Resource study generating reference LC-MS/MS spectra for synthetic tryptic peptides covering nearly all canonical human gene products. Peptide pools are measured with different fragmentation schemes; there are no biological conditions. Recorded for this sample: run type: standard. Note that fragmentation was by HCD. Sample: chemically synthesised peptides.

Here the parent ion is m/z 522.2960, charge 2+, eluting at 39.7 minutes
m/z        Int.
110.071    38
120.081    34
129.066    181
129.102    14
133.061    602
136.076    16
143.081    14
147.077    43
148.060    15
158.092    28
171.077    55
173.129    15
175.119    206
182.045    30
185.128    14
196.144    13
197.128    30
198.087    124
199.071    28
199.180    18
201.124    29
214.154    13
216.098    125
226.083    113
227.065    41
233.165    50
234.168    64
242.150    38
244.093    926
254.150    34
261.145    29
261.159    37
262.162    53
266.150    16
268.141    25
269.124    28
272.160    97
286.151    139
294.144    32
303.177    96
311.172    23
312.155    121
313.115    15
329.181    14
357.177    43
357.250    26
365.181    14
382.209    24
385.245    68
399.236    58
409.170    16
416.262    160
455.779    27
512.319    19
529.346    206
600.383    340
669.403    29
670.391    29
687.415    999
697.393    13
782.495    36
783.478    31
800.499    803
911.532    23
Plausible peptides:
- DQLSALIQR: 0.99
Calculated mass: 1042.5771 Da
Intensity explained: 72%
Bond coverage: 7 of 8
Residues whose order the peaks leave open: D1-Q2
What each peak is: y1 at 175.119 | y2 at 303.177 | y3 at 416.262 | y4 at 529.346 | y5 at 600.383 | y6 at 687.415 | y7 at 800.499 | b2 at 244.093 | b3 at 357.177 | y1-NH3 at 158.092 | y2-NH3 at 286.151 | y3-NH3 at 399.236 | y4-NH3 at 512.319 | y6-H2O at 669.403 | y6-NH3 at 670.391 | y7-H2O at 782.495 | y7-NH3 at 783.478 | y8-NH3 at 911.532 | y8-H2O²⁺ at 455.779 | b2-H2O at 226.083 | b2-NH3 at 227.065 | a2 at 216.098 | a3 at 329.181 | internal-LS-CO at 173.129 | internal-AL at 185.128 | internal-LS at 201.124 | internal-QL-CO at 214.154 | internal-QL at 242.150 | internal-LSA-H2O at 254.150 | internal-LSA at 272.160 | internal-LSAL at 385.245